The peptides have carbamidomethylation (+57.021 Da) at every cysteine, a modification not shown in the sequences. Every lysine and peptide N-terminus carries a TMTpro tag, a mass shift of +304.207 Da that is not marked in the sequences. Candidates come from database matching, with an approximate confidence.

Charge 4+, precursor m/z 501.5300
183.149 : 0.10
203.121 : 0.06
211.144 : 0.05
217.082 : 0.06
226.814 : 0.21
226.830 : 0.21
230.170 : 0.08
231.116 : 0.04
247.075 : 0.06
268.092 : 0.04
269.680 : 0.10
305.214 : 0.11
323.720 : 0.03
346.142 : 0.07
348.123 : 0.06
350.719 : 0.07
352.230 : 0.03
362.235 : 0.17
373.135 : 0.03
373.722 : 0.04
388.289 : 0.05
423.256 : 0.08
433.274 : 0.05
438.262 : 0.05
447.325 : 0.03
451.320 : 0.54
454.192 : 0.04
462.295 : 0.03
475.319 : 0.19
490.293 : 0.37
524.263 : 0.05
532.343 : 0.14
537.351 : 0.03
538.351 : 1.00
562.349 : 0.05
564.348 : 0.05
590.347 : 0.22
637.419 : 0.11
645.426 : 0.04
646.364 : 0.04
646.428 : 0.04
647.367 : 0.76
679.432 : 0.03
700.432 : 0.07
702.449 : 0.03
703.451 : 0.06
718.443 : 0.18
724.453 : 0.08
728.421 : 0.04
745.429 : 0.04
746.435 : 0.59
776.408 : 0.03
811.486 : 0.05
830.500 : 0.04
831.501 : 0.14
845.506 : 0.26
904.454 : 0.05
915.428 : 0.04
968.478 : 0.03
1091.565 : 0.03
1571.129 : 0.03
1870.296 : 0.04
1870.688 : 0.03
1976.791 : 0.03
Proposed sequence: GLDGVVMDTSSVSK
Conf.: 0.99
Mods: only the fixed ones | Formula: C73[13C]14H149N17[15N]4O29S | Calculated monoisotopic mass: 2002.0902 Da | Precursor error: +0.4 ppm | Matched intensity: 65% | Cleavages seen: 12 of 13 | Protein match: Citrate synthase (cit, Q6MK98) | Location: 21-34 | Species: Bdellovibrio bacteriovorus | Measured neutral mass: 2002.091 Da
Peak labels:
y2	538.351
b4	647.367
b5	746.435
y1	451.320
b6	845.506
b3	590.347
b2	475.319
a5	718.443
b1	362.235
intact tag	305.214
y3	637.419
y2 2+	269.680
y4	724.453
internal VMD	346.142
internal MD	247.075
internal DT	217.082
internal MDT	348.123
internal VM-CO	203.121
a3	562.349
y5	811.486
internal VM	231.116
b5-H2O	728.421
a2	447.325
b8	1091.565

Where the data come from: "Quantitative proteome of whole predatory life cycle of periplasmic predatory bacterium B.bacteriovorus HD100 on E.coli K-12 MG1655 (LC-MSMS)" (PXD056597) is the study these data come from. Origin (species): Bdellovibrio bacteriovorus HD100. Recorded for this sample: strain: HD100 and K-12 MG1655; material: cell pellet; genotype: wild type; medium: Ca/HEPES buffer. For digestion, trypsin was used. Data acquired on Orbitrap Fusion Lumos.